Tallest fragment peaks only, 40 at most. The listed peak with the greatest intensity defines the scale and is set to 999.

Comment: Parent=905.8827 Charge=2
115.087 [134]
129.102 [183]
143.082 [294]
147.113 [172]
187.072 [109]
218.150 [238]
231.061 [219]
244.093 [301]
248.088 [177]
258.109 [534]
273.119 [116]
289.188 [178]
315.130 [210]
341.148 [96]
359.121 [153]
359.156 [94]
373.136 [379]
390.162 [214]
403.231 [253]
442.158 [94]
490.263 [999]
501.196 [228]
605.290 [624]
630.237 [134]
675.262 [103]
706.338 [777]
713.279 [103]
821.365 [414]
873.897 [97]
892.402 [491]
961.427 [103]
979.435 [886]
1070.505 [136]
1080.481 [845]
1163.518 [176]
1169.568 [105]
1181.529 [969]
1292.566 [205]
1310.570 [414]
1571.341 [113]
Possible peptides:
1. AADDQETTSADTN[Deamidated]SNAAK, probability 99%
Chemical formula: C69H111N21O36 | Monoisotopic mass: 1809.7501 Da | Precursor mass error: +0.4 ppm | Intensity explained: 90% | Precursor neutral mass: 1809.751 Da | Residues whose order the peaks leave open: none
Marked peaks: a2 at 115.09 | y1-H2O at 129.10 | b2 at 143.08 | y1 at 147.11 | int(AD) at 187.07 | y2 at 218.15 | int(DD) at 231.06 | int(DQ) at 244.09 | b3 at 258.11 | int(SNA) at 273.12 | y3 at 289.19 | int(QET-H2O) at 341.15 | int(DDQ) at 359.12 | int(QET) at 359.16 | b4 at 373.14 | y4 at 403.23 | y5 at 490.26 | b5 at 501.20 | y6 at 605.29 | b6 at 630.24 | y7 at 706.34 | b7-H2O at 713.28 | y8 at 821.37 | y9 at 892.40 | y10-H2O at 961.43 | y10 at 979.44 | y11 at 1080.48 | y12-H2O at 1163.52 | y12 at 1181.53 | y13-H2O at 1292.57 | y13 at 1310.57

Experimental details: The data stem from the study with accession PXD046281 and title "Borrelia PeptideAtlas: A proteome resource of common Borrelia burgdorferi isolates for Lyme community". Sample species: Borreliella burgdorferi. Sample conditions: run type: fraction series; strain: B31-5A4; extract: total proteome, high pH reversed-phase fractionation; fraction: fraction 1.